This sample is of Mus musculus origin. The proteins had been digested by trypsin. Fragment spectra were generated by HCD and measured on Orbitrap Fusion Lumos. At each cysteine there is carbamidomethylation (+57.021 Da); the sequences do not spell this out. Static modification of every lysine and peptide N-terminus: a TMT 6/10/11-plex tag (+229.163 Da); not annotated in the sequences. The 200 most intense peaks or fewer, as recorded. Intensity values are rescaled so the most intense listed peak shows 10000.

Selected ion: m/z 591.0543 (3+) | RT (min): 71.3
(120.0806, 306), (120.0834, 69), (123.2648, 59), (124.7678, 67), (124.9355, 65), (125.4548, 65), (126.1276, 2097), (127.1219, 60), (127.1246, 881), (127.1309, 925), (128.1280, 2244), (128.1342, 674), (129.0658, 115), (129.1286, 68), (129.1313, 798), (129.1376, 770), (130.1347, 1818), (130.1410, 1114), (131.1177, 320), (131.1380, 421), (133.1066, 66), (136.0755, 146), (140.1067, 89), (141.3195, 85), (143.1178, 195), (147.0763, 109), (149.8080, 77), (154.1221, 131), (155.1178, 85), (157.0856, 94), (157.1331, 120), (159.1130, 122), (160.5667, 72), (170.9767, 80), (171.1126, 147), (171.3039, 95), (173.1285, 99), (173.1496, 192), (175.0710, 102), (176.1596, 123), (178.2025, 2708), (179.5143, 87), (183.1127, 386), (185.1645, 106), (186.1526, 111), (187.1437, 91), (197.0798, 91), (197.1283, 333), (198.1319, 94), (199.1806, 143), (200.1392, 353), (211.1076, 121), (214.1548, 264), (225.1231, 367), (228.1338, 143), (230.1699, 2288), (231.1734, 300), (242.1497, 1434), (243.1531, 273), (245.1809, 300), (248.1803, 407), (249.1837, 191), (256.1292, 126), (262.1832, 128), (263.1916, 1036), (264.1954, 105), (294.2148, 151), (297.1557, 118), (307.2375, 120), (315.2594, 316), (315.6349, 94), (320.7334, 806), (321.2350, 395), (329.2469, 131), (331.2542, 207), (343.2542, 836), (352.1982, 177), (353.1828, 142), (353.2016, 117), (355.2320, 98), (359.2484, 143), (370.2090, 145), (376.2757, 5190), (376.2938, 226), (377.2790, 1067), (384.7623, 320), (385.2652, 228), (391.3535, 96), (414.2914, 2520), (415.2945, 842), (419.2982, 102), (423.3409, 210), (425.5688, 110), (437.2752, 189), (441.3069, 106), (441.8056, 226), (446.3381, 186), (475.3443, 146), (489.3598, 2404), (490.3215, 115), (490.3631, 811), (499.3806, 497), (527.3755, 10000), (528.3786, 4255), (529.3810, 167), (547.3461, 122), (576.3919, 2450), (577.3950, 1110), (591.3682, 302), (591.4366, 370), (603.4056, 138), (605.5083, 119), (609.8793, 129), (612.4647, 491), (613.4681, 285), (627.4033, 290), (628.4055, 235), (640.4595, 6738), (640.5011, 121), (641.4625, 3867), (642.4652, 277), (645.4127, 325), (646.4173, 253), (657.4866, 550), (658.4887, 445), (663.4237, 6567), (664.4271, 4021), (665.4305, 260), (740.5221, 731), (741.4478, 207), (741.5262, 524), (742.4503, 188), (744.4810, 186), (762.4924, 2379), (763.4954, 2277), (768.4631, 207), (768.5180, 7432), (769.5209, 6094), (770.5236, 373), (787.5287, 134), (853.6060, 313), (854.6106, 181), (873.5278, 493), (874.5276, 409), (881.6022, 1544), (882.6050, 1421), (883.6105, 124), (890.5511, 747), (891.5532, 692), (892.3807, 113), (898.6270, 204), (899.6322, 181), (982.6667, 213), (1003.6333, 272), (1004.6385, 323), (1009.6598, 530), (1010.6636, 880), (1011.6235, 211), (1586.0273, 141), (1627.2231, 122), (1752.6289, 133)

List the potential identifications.
LALIQLQVSSIK
Confidence: very high

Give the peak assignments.
- 376.28: y_1
- 489.36: y_2
- 245.18: y_2++
- 576.39: y_3
- 663.42: y_4
- 762.49: y_5
- 890.55: y_6
- 1003.63: y_7
- 343.25: b_1
- 414.29: b_2
- 527.38: b_3
- 640.46: b_4
- 768.52: b_5
- 881.60: b_6
- 1009.66: b_7
- 359.25: y_1-NH3
- 645.41: y_4-H2O
- 744.48: y_5-H2O
- 873.53: y_6-NH3
- 315.26: a_1
- 499.38: a_3
- 612.46: a_4
- 740.52: a_5
- 853.61: a_6
- 147.08: internal-SS-CO
- 175.07: internal-SS
- 200.14: internal-QV-CO
- 214.15: internal-IQ-CO
- 228.13: internal-QV
- 242.15: internal-IQ
- 355.23: internal-LIQ
- 370.21: internal-QLQ
- 230.17: tag ion
- 126.13: reporter
- 127.12: reporter
- 127.12: reporter
- 127.13: reporter
- 128.13: reporter
- 128.13: reporter
- 129.13: reporter
- 129.13: reporter
- 129.14: reporter
- 130.13: reporter
- 130.14: reporter
- 131.14: reporter
- 231.17: tag ion 13C
- 243.15: internal-IQ 13C
- 377.28: y_1 13C
- 415.29: b_2 13C
- 490.36: y_2 13C
- 528.38: b_3 13C
- 529.38: b_3 13C2
- 577.40: y_3 13C
- 613.47: a_4 13C
- 641.46: b_4 13C
- 642.47: b_4 13C2
- 646.42: y_4-H2O 13C
- 664.43: y_4 13C
- 665.43: y_4 13C2
- 741.53: a_5 13C
- 763.50: y_5 13C
- 769.52: b_5 13C
- 770.52: b_5 13C2
- 854.61: a_6 13C
- 874.53: y_6-NH3 13C
- 882.61: b_6 13C
- 883.61: b_6 13C2
- 891.55: y_6 13C
- 1004.64: y_7 13C